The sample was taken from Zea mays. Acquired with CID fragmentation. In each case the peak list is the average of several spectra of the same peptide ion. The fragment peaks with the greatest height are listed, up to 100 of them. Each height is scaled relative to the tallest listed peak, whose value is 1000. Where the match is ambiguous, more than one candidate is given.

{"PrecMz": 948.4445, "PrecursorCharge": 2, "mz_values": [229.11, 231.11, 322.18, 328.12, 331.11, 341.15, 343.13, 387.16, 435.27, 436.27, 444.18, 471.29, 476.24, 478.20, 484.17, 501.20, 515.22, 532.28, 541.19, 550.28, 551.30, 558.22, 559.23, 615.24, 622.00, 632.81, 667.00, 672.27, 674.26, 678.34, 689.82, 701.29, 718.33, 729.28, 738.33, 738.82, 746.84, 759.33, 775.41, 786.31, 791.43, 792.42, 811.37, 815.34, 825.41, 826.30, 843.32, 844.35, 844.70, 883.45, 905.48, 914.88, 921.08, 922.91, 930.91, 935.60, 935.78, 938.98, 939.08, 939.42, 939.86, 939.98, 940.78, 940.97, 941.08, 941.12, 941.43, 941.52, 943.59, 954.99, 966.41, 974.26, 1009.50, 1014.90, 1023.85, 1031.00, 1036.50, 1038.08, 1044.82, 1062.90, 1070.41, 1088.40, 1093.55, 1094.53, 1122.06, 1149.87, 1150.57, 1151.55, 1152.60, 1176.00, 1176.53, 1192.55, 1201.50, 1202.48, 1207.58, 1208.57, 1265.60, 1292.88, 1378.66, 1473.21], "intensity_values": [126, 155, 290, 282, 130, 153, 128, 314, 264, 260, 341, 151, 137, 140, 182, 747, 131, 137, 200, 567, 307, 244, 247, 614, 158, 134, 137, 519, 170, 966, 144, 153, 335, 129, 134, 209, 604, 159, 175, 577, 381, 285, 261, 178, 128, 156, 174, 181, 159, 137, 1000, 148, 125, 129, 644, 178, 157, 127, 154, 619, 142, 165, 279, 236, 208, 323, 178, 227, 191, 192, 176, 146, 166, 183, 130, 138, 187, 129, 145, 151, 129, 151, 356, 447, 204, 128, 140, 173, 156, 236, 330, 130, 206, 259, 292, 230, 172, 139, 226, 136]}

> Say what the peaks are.
- y7, 905.48
- y5, 678.34
- b5-NH3, 501.20
- p-H2O++, 939.42
- b7-NH3, 615.24
- y16++, 746.84
- b10-NH3, 786.31
- y4, 550.28
- b8-NH3, 672.27
- y6, 791.43
- y9, 1093.55
- b4-NH3, 444.18
- y15++, 718.33
- b3-NH3, 387.16
- y4 13C, 551.30
- y11, 1207.58
- y2, 322.18
- y6 13C, 792.42
- y3, 435.27
- b6-NH3, 558.22
- y14, 1378.66
- y16-NH3++ 13C, 738.82
- b14-NH3, 1201.50
- y8, 1036.50
- b11-NH3, 843.32
- y10 13C, 1151.55
- b13-NH3, 1088.40
- y14++, 689.82
- y10, 1150.57
- y4-H2O, 532.28
- y12++, 632.81
- y16-NH3++, 738.33
- b9-NH3, 729.28
- internal-DI, 229.11

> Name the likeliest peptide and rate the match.
1. QFQGGGGGGGGMNIQDIFR (prob. 0.99)

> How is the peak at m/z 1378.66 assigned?
The ion at m/z 1378.66 is y14, corresponding to the last 14 residues (GGGGGGMNIQDIFR), charge 1+.